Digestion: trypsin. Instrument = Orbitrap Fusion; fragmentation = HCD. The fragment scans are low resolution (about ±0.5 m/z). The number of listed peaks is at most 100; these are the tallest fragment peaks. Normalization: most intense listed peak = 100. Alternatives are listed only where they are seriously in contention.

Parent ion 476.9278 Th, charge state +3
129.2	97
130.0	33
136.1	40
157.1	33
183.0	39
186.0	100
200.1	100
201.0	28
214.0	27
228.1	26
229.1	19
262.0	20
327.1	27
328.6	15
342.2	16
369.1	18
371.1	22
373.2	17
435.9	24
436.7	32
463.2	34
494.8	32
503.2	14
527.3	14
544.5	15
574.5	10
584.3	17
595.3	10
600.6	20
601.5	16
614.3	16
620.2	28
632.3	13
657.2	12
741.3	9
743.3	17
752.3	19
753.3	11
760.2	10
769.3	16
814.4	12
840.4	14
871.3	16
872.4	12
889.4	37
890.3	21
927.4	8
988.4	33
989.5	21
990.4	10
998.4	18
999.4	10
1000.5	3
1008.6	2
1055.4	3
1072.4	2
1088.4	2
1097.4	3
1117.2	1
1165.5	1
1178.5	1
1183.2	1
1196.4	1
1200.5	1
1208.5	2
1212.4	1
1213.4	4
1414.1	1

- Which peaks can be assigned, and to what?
  129.2 [y1-H2O]; 200.1 [a2]; 228.1 [b2]; 262.0 [y2]; 342.2 [b3]; 494.8 [y8(2+)]; 503.2 [y4]; 544.5 [y9(2+)]; 584.3 [b10(2+)]; 614.3 [y5-H2O]; 632.3 [y5]; 743.3 [y6-NH3]; 760.2 [y6]; 889.4 [y7]; 890.3 [y7 M+1]; 988.4 [y8]; 989.5 [y8 M+1]

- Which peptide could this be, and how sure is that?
  NLNVVEQEKIDK
ID confidence: 99%
Next best: none

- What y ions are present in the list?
  y2, y4, y5, y6, y7, y8 and y9.

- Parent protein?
  Alpha-enolase (eno1, P08734), residues 81 to 92; number of other genes with the same peptide: 2.

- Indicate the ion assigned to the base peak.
  m/z 200.1 corresponds to a2, i.e. the first 2 residues (NL), charge 1+, minus CO.